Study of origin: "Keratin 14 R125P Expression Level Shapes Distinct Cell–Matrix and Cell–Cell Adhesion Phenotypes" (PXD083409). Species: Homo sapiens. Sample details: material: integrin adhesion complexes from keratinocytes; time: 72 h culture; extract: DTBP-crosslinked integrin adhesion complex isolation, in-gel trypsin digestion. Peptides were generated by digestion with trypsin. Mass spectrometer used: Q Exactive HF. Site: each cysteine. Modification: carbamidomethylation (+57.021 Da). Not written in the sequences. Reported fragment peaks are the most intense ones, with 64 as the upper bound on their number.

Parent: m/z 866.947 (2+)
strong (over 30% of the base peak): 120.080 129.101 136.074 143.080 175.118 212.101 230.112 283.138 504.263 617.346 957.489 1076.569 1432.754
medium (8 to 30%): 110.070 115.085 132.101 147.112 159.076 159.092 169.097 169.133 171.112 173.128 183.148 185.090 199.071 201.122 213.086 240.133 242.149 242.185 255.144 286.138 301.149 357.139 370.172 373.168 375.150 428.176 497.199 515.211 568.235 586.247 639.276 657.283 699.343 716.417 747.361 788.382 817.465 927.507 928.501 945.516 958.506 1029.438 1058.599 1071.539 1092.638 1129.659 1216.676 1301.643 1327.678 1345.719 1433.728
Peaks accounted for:
132.101: y1
504.263: y4
617.346: y5
716.417: y6
817.465: y7
945.516: y8
1058.599: y9
1129.659: y10
1216.676: y11
1345.719: y12
1432.754: y13
143.080: b2
230.112: b3
301.149: b4
788.382: b9
927.507: y8-H2O
928.501: y8-NH3
212.101: b3-H2O
283.138: b4-H2O
370.172: b5-H2O
586.247: b7-H2O
657.283: b8-H2O
115.085: a2
159.076: internal-AS
173.128: internal-TV-CO
201.122: internal-TV
242.149: internal-LQ
242.185: internal-IK
373.168: internal-KED
375.150: internal-SASE
Best hit: AASASESALQTVIKEDL
Conf.: confident
Alternative assignments: none
Chemical formula: C73H125N19O29; Theoretical neutral mass: 1731.8891 Da; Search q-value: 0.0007; Observed mass: 1731.879 Da; Peptide ends: one end was not made by the enzyme; Residues whose order the peaks leave open: K14-D16